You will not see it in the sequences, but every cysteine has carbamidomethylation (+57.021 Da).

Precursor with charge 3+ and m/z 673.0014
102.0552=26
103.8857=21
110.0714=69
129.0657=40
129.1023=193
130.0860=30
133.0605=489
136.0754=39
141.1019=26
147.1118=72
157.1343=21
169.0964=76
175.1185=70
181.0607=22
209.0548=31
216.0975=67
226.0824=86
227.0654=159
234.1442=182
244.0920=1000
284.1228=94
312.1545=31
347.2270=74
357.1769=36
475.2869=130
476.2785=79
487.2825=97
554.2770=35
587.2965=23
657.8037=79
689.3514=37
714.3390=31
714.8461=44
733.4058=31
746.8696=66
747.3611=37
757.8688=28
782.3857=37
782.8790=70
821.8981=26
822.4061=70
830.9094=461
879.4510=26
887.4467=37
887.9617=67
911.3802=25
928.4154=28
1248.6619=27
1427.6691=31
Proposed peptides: {"DQLPADECNKLKEEISK": "99%"}
PTMs: only the fixed ones
Calculated mass: 2015.9834 Da
Precursor error: -0.5 ppm
Backbone bonds with an ion: 11 of 16
Protein: Stress-70 protein, mitochondrial (HSPA9, P38646)
Position in protein: 601-617
Taxon: Homo sapiens
Explained peaks: 102.0552 (imm. E); 129.1023 (y1-H2O); 130.0860 (y1-NH3); 141.1019 (internal-PA-CO); 147.1118 (y1); 169.0964 (internal-PA); 216.0975 (a2); 226.0824 (b2-H2O); 227.0654 (b2-NH3); 234.1442 (y2); 244.0920 (b2); 284.1228 (internal-PAD); 347.2270 (y3); 357.1769 (b3); 476.2785 (y4); 554.2770 (y14+++); 587.2965 (y5-H2O); 689.3514 (y11++); 733.4058 (y6); 746.8696 (y12++); 782.3857 (y13++); 821.8981 (y14-H2O++); 822.4061 (y14-NH3++); 830.9094 (y14++); 887.4467 (y15++); 1248.6619 (y10)

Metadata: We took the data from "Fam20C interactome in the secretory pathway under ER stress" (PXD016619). Biological source: Homo sapiens. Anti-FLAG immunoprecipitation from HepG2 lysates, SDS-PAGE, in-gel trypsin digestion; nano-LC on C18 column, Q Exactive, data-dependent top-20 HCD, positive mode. Experimental condition: strain: HepG2; material: cells; genotype: FLAG-tagged Fam20C overexpression; extract: anti-FLAG immunoprecipitation, in-gel digest. Protease for the digest: trypsin. The spectra come from Q Exactive, and fragmentation was by HCD.